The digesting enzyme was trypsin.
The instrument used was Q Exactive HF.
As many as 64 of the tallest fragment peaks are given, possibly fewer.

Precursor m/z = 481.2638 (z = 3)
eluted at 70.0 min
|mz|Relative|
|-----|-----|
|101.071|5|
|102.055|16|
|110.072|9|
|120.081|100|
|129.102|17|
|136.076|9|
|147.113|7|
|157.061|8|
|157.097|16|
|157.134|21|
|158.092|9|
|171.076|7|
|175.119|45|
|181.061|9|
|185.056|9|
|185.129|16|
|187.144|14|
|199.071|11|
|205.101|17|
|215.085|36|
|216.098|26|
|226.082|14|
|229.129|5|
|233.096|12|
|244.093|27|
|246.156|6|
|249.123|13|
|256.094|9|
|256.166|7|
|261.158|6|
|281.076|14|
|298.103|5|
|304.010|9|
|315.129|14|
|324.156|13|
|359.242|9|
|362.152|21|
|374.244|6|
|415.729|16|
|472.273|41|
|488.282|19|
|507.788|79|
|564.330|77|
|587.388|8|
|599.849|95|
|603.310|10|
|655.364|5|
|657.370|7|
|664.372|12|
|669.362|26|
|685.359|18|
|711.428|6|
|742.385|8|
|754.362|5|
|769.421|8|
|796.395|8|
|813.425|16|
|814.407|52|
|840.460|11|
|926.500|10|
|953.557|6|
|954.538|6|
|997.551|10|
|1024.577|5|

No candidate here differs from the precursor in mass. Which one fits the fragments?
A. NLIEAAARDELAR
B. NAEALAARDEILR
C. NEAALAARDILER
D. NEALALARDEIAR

Option D: NEALALARDEIAR. b and y ions matched in the spectrum: 7 for A, 5 for B, 7 for C and 13 for D.

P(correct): 99%
Assignments:
102.055  imm E
157.134  internal AL-CO
158.092  y1-NH3
175.119  y1
185.129  internal AL
216.098  a2
226.082  b2-H2O
229.129  y2-NH3
244.093  b2
246.156  y2
256.166  internal ALA
298.103  b3-NH3
315.129  b3
359.242  y3
415.729  y7^2
472.273  y8^2
488.282  y4
507.788  y9^2
564.330  y10^2
599.849  y11^2
603.310  y5
655.364  y12-H2O^2
664.372  y12^2
742.385  y6-NH3
813.425  y7-NH3
926.500  y8-NH3
997.551  y9-NH3